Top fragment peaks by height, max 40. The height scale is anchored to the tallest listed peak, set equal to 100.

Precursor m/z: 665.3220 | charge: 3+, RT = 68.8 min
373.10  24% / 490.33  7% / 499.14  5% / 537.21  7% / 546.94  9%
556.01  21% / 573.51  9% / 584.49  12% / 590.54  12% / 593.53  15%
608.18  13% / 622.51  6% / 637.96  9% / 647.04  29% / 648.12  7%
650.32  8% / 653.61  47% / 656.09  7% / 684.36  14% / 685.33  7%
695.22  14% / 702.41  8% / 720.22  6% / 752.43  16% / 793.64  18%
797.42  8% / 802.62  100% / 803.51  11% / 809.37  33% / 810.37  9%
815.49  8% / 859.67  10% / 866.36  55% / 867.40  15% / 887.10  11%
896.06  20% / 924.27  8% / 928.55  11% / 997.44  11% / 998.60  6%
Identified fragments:
mz,ion
802.62,y17 2+
866.36,y10
809.37,y9
647.04,y14 2+
373.10,b3-H2O or y4-NH3
556.01,b10-H2O 2+
896.06,b18 2+
752.43,y8
867.40,y10 iso1
593.53,b11 2+
695.22,y7
684.36,b6-H2O
608.18,y6
584.49,b11-H2O 2+
590.54,y13 2+
997.44,b9-H2O
887.10,b18-H2O 2+
928.55,b8
859.67,y18 2+
637.96,y14-H2O 2+
810.37,y9 iso1
797.42,b7-H2O
702.41,b6
650.32,b13 2+
815.49,b7
537.21,y5
490.33,y11 2+
998.60,b9-H2O iso1
Proposed peptide: EFNPDVIISIGGGSAM[+15.9949]DAGK [99%]
Elemental formula: C85H136N22O31S; Calculated monoisotopic mass: 1992.9463 Da; Precursor mass error: -1.0 ppm; Explained intensity: 78%; Backbone bonds with an ion: 13 of 19; Source protein: Aldehyde-alcohol dehydrogenase (adhE1, Q184F6); Protein positions: 538-557; Protein's organism: Clostridioides difficile; Neutral mass: 1992.944 Da

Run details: organism=Clostridioides difficile 630. Cytosolic protein from sonicated cells, 14N sample mixed 1:1 with 15N heavy standard, SDS-PAGE with 10 gel slices, in-gel trypsin digestion, iRT peptides; nanoLC C18 80 min gradient, LTQ Orbitrap Velos Pro, top-20 DDA. Sample conditions: strain: 630Δerm; material: cells; extract: cytosolic protein fraction; medium: brain heart infusion (BHI) complex medium; time: late exponential phase; internal standard: 15N-labelled cells grown on 15N-CDCM. Protease used: trypsin. Precursors were fragmented using CID; instrument: LTQ Orbitrap Velos. Expect fragment mass errors of up to 0.5 m/z.